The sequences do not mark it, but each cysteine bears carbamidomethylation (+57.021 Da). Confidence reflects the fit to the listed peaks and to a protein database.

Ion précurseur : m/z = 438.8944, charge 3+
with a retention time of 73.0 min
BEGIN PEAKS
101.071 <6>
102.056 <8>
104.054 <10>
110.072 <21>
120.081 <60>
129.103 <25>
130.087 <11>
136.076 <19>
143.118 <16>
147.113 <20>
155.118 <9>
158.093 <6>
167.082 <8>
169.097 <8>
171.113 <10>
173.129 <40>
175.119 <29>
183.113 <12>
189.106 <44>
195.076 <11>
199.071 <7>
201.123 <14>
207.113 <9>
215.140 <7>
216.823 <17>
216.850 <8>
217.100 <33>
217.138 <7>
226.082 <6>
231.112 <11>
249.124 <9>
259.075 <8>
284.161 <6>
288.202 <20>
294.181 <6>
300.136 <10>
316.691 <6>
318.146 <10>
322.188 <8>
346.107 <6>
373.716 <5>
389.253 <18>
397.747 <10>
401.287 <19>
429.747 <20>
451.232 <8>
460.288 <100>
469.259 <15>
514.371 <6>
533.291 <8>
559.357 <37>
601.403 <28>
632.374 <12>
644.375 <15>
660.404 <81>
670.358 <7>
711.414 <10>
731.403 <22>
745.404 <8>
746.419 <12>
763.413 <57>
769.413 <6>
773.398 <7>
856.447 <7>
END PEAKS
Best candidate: KWCEYFILR
Match probability: 90%
Other contenders: -
Mods: only the fixed ones
Chemical formula: C63H91N15O14S
Calculated mass: 1313.6591 Da
Error: +1.8 ppm
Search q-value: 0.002
Protein match: Probable ATP-dependent RNA helicase DDX60 (DDX60, Q8IY21)
Protein positions: 349-357
Species: Homo sapiens
Precursor neutral mass: 1313.661 Da
Order taken from the database: K1-W2, C3-E4, Y5-F6
Fragment ions: immonium E = 102.056 | immonium F = 120.081 | immonium Y = 136.076 | b2++ = 158.093 | y1 = 175.119 | y2 = 288.202 | y3 = 401.287 | y5 = 711.414

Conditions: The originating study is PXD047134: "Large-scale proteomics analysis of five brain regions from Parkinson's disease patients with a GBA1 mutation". The sample comes from Homo sapiens. Proteins were proteolysed with trypsin. Instrument = Q Exactive HF; fragmentation = HCD.